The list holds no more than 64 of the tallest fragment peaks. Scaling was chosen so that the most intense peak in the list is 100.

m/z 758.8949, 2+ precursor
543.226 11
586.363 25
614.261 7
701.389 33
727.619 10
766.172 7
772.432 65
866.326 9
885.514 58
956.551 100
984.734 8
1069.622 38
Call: EASC[Carbamidomethyl]LALADIIQGR
How sure: good, 90%
PTMs: carbamidomethylation on C4; Molecular formula: C63H109N19O22S; Theoretical neutral mass: 1515.7715 Da; Explained intensity: 91%; Cleavages seen: 6 of 13; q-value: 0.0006; Precursor neutral mass: 1515.775 Da; Residues the ladder does not order: E1-C4, I10-R14
Labelled peaks:
543.226 11 b5-H2O
586.363 25 y5
614.261 7 b6-H2O
701.389 33 y6
727.619 10 ?
766.172 7 ?
772.432 65 y7
866.326 9 ?
885.514 58 y8
956.551 100 y9
984.734 8 ?
1069.622 38 y10

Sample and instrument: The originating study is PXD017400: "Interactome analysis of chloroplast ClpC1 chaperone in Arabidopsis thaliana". Species of origin: Arabidopsis thaliana. In vivo substrate trapping of the chloroplast chaperone CLPC1 in Arabidopsis thaliana. Rosette leaf extracts from plants expressing STREPII-tagged CLPC1 wild type or a Walker B trap mutant were affinity purified and analysed by gel-slice LC-MS/MS to find enriched interactors. Experimental condition: material: rosette leaf, StrepTactin affinity eluate. Proteins were proteolysed with trypsin. Spectra were acquired on Q Exactive.